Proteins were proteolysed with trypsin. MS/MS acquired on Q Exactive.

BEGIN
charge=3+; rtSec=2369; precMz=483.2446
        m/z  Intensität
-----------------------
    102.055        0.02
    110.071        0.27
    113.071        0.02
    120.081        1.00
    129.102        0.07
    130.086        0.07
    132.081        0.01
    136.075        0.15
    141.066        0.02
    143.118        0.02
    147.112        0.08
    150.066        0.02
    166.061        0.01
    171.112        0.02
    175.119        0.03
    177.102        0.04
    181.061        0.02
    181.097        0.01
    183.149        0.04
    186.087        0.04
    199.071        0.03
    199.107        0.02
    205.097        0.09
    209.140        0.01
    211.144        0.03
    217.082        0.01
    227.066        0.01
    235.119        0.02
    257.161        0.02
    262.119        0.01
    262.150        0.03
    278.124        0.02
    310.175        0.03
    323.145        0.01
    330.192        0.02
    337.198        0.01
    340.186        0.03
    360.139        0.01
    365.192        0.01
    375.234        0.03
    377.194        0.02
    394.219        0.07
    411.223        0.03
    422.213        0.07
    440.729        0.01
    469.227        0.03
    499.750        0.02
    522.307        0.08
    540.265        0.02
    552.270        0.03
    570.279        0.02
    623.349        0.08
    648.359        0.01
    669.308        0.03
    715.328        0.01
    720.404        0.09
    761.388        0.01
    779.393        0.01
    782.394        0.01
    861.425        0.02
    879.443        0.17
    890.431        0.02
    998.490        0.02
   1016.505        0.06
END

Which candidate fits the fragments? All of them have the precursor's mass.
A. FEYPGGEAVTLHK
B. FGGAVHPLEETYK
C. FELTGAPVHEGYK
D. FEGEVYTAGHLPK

B: FGGAVHPLEETYK. The matched b and y ions number 1 for A, 10 for B, 2 for C and 1 for D.

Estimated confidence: secure, 99%
What each peak is:
- 147.11: y1
- 310.18: y2
- 411.22: y3
- 540.27: y4
- 669.31: y5
- 782.39: y6
- 879.44: y7
- 1016.51: y8
- 205.10: b2
- 262.12: b3
- 129.10: y1-H2O
- 130.09: y1-NH3
- 998.49: y8-H2O
- 499.75: y8-H2O²⁺
- 177.10: a2
- 143.12: internal AV-CO
- 171.11: internal AV
- 183.15: internal PL-CO
- 186.09: internal GGA
- 211.14: internal PL
- 235.12: internal HP
- 340.19: internal PLE
- 360.14: internal EET
- 365.19: internal GAVH
- 469.23: internal PLEE
- 570.28: internal PLEET
- 102.06: imm(E)
- 110.07: imm(H)
- 120.08: imm(F)
- 136.08: imm(Y)